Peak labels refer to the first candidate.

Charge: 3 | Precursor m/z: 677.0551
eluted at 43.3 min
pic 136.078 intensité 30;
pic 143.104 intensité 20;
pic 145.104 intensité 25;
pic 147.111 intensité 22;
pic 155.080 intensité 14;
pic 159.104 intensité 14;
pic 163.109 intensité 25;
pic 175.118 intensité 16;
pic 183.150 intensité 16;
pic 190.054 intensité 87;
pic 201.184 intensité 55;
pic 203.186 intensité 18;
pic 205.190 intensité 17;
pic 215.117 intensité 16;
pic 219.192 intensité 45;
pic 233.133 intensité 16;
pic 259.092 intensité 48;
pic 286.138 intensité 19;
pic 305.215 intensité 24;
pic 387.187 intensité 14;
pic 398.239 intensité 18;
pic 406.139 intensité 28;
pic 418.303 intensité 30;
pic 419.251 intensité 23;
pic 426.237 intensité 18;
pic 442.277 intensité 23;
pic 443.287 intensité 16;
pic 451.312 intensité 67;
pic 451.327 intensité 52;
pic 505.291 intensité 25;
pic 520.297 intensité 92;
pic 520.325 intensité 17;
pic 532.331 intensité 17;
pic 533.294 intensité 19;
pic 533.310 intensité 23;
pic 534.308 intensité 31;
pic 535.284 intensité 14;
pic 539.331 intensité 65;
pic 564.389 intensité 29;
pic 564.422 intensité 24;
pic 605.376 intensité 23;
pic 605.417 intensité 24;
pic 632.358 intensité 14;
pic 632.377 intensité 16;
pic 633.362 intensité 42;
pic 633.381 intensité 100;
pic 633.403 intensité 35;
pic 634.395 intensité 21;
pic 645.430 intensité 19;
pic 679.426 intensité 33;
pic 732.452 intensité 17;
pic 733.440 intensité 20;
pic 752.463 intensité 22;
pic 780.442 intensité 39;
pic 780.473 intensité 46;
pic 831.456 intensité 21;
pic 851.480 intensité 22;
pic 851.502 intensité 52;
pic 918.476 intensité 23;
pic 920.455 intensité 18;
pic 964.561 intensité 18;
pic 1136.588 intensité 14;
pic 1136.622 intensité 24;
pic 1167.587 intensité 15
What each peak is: 451.312 [y1+ +K[iTRAQ8plex]] | 564.389 [y2+ +I] | 679.426 [y3+ +D] | 780.473 [y4+ +T] | 533.310 [y7++ +GDI] | 520.297 [b2+ +[iTRAQ8plex]-TN] | 633.381 [b3+ +I] | 780.442 [b4+ +F] | 851.502 [b5+ +A] | 964.561 [b6+ +I] | 1136.622 [b8+ +GD] | 605.376 [a3+] | 286.138 [int IGD] | 387.187 [int GDIT]
Match: [iTRAQ8plex]-TNIFAIGDITDIK[iTRAQ8plex] (firm, 99%)
Modified residues: an iTRAQ 8-plex tag on the N-terminus and an iTRAQ 8-plex tag on K13; Calculated monoisotopic mass: 2028.1717 Da; Precursor mass error: -13.9 ppm; Explained intensity: 31%; Bond coverage: 10 of 12; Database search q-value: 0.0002; Measured neutral mass: 2028.143 Da

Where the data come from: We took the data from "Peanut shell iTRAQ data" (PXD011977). Species: Arachis hypogaea. Sample conditions: run type: fraction series; material: shell; extract: high-pH reversed-phase peptide fraction; itraq channels: mixed treatment conditions. The protease used was trypsin. The experiment used TripleTOF 5600 as its mass spectrometer.